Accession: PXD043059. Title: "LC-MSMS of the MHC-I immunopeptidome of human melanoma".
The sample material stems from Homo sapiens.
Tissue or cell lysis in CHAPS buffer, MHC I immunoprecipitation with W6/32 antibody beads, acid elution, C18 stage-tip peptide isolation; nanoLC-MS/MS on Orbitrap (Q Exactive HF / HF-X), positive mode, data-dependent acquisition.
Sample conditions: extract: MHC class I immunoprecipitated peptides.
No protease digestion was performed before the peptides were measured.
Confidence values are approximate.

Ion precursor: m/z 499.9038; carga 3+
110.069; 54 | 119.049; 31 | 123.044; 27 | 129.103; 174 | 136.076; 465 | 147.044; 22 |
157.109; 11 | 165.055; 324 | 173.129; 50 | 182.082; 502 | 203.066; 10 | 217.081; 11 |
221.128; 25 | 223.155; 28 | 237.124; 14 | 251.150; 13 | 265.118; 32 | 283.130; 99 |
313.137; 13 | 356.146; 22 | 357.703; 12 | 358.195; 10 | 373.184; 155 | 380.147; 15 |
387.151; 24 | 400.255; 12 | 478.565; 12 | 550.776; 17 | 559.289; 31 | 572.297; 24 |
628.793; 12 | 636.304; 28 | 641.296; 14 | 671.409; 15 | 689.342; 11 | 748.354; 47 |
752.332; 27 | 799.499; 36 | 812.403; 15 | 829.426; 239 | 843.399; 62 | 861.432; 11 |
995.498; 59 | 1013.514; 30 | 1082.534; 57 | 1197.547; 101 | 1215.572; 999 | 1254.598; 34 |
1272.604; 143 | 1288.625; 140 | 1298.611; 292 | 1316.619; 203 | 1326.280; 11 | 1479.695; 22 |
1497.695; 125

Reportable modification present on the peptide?
No, there is none to report.

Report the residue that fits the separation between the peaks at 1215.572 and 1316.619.
The match is threonine (T): gap 101.047, residue mass 101.048.

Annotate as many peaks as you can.
136.076 (immonium Y), 182.082 (y1), 203.066 (int(SD)), 217.081 (int(TD)), 265.118 (y2-H2O), 283.130 (y2), 357.703 (b6++), 373.184 (b3), 380.147 (y3-H2O), 387.151 (int(DPSS)), 550.776 (b10++), 812.403 (b7-NH3), 829.426 (b7), 995.498 (b9-H2O), 1013.514 (b9), 1082.534 (b10-H2O), 1215.572 (b11), 1288.625 (a12), 1298.611 (b12-H2O), 1316.619 (b12), 1497.695 (p)

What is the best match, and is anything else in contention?
- RTDKGRDPSSDTY	very high

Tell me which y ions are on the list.
y1 and y2.

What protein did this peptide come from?
SUMO-activating enzyme subunit 1 (SAE1, Q9UBE0), residues 250 to 262.

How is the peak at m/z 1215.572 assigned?
The signal at m/z 1215.572 is annotated b11: the first 11 residues (RTDKGRDPSSD), charge 1+.